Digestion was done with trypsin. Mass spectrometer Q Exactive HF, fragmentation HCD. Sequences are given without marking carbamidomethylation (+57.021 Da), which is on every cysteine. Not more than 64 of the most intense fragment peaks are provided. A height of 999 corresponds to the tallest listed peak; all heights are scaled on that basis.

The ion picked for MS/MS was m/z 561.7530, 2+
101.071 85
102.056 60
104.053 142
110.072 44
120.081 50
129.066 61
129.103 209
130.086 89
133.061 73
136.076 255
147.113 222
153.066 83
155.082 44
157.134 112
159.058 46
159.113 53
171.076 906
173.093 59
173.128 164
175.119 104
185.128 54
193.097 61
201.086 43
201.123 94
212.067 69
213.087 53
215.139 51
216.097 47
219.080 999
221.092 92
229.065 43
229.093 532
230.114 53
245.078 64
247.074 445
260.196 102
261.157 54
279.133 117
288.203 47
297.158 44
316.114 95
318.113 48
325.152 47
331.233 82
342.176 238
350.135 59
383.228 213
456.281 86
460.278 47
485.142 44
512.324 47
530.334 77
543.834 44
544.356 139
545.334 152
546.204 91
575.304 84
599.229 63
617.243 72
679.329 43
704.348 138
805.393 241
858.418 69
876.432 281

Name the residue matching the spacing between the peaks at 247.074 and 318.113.
The distance between the peaks is 71.039, which fits the residue mass of alanine (A), 71.037.

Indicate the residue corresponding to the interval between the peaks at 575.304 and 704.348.
The spacing of 129.044 matches glutamate (E), whose residue mass is 129.043.

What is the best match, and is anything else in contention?
1) DMATEDEAIK (confident, 99%)

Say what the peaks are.
147.11 y1, 260.20 y2, 331.23 y3, 460.28 y4, 575.30 y5, 704.35 y6, 805.39 y7, 876.43 y8, 247.07 b2, 318.11 b3, 129.10 y1-H2O, 130.09 y1-NH3, 858.42 y8-H2O, 229.07 b2-H2O, 219.08 a2, 316.11 internal-DEA, 102.06 immonium E, 104.05 immonium M

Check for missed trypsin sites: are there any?
It has none.

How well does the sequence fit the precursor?
The calculated m/z comes out at 561.7528, for an error of +0.3 ppm.

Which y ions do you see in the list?
y1, y2, y3, y4, y5, y6, y7 and y8.